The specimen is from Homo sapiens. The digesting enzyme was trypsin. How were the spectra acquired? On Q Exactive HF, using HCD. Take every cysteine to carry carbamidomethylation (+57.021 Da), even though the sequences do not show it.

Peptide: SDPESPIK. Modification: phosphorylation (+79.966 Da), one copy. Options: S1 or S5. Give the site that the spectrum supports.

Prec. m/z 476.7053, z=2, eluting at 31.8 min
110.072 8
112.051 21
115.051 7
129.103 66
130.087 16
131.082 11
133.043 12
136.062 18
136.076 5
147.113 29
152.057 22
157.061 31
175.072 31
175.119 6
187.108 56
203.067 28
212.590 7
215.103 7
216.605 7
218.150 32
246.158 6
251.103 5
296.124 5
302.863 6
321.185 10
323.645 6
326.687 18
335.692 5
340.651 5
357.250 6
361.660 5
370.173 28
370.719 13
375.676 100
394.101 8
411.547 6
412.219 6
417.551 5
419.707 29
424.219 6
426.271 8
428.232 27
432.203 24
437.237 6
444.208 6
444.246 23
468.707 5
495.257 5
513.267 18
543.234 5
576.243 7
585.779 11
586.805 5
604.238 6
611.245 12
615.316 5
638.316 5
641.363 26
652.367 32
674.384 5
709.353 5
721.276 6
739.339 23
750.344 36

Compatible with b2 at 203.067, y6^2 at 375.676 and y6 at 750.344: S5. Not compatible: S1. The site is S5, that is, SDPES[Phospho]PIK.

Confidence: confident, 98%
Fragment ions: 147.113 -> y1, 357.250 -> y3, 750.344 -> y6, 375.676 -> y6^2, 203.067 -> b2, 129.103 -> y1-18, 130.087 -> y1-17, 426.271 -> y4-98, 652.367 -> y6-98, 326.687 -> y6-98^2, 175.072 -> a2, 394.101 -> internal PES[Phospho], 604.238 -> internal PES[Phospho]PI